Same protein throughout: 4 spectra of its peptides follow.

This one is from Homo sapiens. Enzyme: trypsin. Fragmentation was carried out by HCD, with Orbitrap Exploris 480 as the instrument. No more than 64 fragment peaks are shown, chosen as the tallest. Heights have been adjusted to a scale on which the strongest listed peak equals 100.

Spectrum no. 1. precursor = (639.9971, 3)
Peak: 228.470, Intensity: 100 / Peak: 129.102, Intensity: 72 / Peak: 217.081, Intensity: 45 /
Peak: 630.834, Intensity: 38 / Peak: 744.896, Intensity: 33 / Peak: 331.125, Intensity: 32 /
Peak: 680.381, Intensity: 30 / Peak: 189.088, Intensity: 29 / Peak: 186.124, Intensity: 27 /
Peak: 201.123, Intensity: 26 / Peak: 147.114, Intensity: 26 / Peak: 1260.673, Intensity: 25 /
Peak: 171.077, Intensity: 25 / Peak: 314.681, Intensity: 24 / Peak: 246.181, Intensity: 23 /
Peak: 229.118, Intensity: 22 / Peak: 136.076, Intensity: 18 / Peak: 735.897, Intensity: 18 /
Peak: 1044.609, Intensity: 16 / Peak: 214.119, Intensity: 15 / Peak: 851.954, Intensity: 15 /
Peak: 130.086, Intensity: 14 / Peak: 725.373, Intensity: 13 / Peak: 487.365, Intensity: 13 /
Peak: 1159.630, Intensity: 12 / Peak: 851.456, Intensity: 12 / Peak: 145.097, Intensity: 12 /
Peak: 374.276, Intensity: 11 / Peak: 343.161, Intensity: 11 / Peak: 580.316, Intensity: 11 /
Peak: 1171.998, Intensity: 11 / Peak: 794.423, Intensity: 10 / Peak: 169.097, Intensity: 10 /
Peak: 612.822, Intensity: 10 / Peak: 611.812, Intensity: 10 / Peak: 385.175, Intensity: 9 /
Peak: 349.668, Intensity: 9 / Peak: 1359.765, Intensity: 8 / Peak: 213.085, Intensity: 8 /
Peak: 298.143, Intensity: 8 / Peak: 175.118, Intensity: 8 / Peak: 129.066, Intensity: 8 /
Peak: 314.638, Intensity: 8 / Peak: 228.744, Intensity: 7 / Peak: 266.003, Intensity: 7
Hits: {"TDNVEVTDGENKEIKVK": 0.99}
Peak identities: 129.102 -> y1-H2O, 130.086 -> y1-NH3, 147.114 -> y1, 186.124 -> internal NV-CO, 189.088 -> a2, 201.123 -> internal VT, 214.119 -> internal NV, 217.081 -> b2, 229.118 -> internal VE, 246.181 -> y2, 331.125 -> b3, 343.161 -> internal NVE, 374.276 -> y3, 487.365 -> y4, 580.316 -> y10(2+), 630.834 -> y11(2+), 680.381 -> y12(2+), 735.897 -> y13-H2O(2+), 744.896 -> y13(2+), 794.423 -> y14(2+), 851.456 -> y15(2+), 851.954 -> y15(2+)+i, 1044.609 -> y9, 1159.630 -> y10, 1260.673 -> y11, 1359.765 -> y12

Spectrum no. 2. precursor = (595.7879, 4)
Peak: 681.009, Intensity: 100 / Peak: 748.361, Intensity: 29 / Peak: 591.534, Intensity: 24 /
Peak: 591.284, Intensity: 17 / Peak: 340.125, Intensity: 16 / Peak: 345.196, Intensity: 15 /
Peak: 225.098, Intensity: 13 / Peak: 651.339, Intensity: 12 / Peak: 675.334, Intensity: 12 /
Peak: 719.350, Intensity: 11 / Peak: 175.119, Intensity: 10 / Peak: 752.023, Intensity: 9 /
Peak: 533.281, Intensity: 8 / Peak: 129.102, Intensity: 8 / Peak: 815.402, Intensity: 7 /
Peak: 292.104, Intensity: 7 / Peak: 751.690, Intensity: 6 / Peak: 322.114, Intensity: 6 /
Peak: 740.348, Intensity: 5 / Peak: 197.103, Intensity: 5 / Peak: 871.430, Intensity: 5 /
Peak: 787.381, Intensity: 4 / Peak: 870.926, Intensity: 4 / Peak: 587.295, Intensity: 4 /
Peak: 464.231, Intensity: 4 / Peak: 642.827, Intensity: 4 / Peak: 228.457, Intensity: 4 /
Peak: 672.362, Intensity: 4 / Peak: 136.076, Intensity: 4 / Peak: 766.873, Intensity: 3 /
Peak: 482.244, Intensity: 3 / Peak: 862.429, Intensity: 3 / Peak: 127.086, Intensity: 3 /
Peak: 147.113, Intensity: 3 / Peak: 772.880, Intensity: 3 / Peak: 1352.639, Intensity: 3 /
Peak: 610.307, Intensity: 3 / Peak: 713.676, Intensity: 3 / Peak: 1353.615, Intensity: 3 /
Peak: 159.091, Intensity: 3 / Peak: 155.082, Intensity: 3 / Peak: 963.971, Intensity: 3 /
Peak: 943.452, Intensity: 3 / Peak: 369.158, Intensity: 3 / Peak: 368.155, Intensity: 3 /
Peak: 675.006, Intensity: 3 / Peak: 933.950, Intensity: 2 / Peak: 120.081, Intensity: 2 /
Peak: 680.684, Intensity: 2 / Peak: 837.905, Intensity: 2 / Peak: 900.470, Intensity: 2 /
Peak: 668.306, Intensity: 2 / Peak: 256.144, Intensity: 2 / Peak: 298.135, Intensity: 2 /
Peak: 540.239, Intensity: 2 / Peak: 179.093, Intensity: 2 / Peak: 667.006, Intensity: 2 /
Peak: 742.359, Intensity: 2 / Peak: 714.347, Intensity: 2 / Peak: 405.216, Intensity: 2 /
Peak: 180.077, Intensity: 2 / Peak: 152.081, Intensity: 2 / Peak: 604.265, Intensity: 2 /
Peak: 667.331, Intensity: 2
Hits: {"HSDPWGRQDQQQLDRPFNR": 0.99}
Peak identities: 120.081 -> imm. F, 159.091 -> imm. W, 175.119 -> y1, 197.103 -> a2, 225.098 -> b2, 322.114 -> b3-H2O, 340.125 -> b3, 345.196 -> y5(2+), 533.281 -> y4, 540.239 -> b9(2+), 591.284 -> prec-H2O(4+), 591.534 -> prec-NH3(4+), 604.265 -> b10(2+), 642.827 -> y10-NH3(2+), 651.339 -> y10(2+), 672.362 -> y5-NH3, 681.009 -> y16(3+), 719.350 -> y17(3+), 740.348 -> internal PWGRQD, 748.361 -> y18(3+), 772.880 -> y12(2+), 787.381 -> y6-NH3, 870.926 -> y14-NH3(2+), 871.430 -> y14-NH3(2+)+i, 900.470 -> y7-NH3, 963.971 -> y15-NH3(2+)

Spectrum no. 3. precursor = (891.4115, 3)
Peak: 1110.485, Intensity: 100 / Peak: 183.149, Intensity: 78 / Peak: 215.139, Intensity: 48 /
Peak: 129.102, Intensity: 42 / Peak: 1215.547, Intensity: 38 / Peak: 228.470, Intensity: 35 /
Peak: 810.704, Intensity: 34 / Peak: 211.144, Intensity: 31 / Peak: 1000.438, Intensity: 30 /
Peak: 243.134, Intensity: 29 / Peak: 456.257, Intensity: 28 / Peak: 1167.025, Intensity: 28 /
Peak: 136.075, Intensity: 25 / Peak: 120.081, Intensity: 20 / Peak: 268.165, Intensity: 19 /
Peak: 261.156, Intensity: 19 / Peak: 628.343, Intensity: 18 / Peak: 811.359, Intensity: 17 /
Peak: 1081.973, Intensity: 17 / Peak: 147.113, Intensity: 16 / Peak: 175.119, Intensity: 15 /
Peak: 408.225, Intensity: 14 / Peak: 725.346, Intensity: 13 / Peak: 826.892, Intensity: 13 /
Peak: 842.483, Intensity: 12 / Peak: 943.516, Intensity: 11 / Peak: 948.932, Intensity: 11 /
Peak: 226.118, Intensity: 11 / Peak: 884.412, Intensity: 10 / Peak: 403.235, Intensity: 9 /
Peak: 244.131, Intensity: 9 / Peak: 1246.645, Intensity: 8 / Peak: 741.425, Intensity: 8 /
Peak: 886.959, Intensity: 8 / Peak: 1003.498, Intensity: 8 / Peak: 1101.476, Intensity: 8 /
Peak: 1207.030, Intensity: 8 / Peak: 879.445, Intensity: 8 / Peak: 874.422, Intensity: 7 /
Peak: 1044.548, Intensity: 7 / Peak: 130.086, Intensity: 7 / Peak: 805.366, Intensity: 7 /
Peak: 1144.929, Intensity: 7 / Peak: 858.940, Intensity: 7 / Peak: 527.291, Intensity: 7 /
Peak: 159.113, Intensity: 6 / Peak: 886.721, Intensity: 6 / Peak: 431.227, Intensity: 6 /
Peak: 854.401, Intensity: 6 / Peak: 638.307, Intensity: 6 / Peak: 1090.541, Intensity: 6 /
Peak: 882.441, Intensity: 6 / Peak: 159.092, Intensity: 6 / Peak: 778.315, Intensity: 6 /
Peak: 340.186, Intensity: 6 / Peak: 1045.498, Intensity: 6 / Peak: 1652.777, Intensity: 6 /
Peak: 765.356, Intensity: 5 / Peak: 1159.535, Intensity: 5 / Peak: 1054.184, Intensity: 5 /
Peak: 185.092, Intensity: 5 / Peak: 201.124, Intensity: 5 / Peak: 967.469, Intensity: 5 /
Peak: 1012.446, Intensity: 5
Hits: {"IEPLGYCEDAESNRQLESTEFNK": 0.99}
Peak identities: 120.081 -> imm. F, 129.102 -> y1-H2O, 130.086 -> y1-NH3, 136.075 -> imm. Y, 147.113 -> y1, 183.149 -> internal PL-CO, 211.144 -> internal PL, 215.139 -> a2, 243.134 -> b2, 244.131 -> y2-NH3, 261.156 -> y2, 268.165 -> internal PLG, 340.186 -> b3, 408.225 -> y3, 431.227 -> internal PLGY, 638.307 -> y5, 725.346 -> y6, 810.704 -> y21(3+), 826.892 -> y14(2+), 854.401 -> y7, 884.412 -> y15(2+), 948.932 -> y16(2+), 967.469 -> y8, 1000.438 -> y17(2+), 1081.973 -> y18(2+), 1101.476 -> y19-H2O(2+), 1110.485 -> y19(2+), 1167.025 -> y20(2+), 1207.030 -> y21-NH3(2+), 1215.547 -> y21(2+), 1652.777 -> y14
Another precursor seems to contribute: PAHLLQDDISSSYTTTTTITAPPSR, 3+, precursor 891.78. Ions: 175.119 -> y1, 456.257 -> y4, 527.291 -> y5, 628.343 -> y6, 741.425 -> y7, 943.516 -> y9

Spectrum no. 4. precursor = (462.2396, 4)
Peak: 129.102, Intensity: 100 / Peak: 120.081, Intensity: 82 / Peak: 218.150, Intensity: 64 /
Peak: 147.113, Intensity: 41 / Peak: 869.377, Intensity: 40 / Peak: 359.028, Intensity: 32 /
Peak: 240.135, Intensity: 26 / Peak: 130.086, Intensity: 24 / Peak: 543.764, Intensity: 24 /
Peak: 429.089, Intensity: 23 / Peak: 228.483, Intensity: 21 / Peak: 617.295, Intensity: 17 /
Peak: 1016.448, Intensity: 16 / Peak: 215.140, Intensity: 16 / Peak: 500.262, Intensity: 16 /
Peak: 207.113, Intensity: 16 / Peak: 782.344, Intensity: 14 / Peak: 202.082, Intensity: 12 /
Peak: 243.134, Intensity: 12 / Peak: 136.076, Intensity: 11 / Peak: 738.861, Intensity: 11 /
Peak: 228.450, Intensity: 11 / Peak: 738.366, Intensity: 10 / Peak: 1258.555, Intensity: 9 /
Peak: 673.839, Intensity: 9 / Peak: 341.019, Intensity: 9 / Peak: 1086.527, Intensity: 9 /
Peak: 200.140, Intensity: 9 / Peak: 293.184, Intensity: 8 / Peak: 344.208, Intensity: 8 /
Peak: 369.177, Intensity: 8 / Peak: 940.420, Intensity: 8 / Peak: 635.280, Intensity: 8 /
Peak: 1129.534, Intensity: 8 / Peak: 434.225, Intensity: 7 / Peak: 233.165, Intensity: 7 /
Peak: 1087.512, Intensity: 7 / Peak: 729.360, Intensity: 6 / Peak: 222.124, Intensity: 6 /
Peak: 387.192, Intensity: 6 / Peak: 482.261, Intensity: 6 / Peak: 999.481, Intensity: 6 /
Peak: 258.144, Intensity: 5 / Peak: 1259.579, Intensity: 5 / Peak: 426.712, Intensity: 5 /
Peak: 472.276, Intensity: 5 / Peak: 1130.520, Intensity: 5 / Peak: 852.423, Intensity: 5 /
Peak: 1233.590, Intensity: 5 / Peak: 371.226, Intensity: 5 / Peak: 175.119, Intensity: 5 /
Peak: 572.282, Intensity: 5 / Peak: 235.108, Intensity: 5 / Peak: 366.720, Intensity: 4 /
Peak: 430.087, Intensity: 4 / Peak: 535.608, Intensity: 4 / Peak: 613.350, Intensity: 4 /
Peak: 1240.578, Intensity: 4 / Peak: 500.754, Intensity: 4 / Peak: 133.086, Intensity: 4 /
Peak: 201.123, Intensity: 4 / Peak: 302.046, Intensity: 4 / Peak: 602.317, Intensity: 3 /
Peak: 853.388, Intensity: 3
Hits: {"IEKELFSFFRDTDAK": 0.99}
Peak identities: 120.081 -> imm. F, 129.102 -> y1-H2O, 130.086 -> y1-NH3, 147.113 -> y1, 200.140 -> y2-H2O, 201.123 -> y2-NH3, 207.113 -> internal FS-CO, 215.140 -> a2, 218.150 -> y2, 235.108 -> internal FS, 240.135 -> internal EK-H2O, 243.134 -> b2, 258.144 -> internal EK, 371.226 -> b3, 426.712 -> y7(2+), 434.225 -> y4, 472.276 -> a4, 482.261 -> b4-H2O, 500.262 -> b4, 543.764 -> y9(2+), 613.350 -> b5, 617.295 -> y10(2+), 673.839 -> y11(2+), 729.360 -> y12-H2O(2+), 738.366 -> y12(2+), 738.861 -> y12(2+)+i, 852.423 -> y7, 999.481 -> y8, 1086.527 -> y9, 1233.590 -> y10

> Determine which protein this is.
PHD finger protein 3 (PHF3, Q92576).